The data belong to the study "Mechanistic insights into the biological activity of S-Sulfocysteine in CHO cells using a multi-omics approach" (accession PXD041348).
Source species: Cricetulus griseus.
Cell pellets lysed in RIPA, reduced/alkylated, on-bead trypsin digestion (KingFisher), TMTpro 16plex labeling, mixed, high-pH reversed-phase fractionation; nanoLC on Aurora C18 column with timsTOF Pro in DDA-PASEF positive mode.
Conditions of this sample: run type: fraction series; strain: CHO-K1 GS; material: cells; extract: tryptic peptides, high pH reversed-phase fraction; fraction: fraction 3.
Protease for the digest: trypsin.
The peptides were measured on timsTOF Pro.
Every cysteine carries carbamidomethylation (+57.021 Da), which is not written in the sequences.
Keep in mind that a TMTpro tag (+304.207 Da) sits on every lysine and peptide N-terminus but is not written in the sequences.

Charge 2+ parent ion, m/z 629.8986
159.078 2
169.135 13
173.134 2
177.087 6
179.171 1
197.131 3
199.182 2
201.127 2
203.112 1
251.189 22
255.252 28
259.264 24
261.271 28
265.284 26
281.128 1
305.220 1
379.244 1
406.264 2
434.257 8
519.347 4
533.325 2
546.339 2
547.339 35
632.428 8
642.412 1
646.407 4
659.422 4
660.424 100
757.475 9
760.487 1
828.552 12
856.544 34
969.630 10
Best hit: ELLPVLISA
Confidence: 99%
Runners-up: none found
Elemental formula: C53[13C]7H104N10[15N]2O16
Monoisotopic mass: 1257.7869 Da
Mass error: -3.4 ppm
Share of listed intensity explained: 58%
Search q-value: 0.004
Observed mass: 1257.783 Da
Cleavage: one end was not made by the enzyme
Residues the ladder does not order: S8-A9
Ion assignments:
m/z 660.424: b3+
m/z 547.339: b2+
m/z 856.544: b5+
m/z 828.552: a5+
m/z 969.630: b6+
m/z 757.475: b4+
m/z 434.257: b1+
m/z 632.428: a3+
m/z 177.087: y2+
m/z 519.347: a2+
m/z 406.264: a1+
m/z 159.078: y2-H2O+
m/z 642.412: b3-H2O+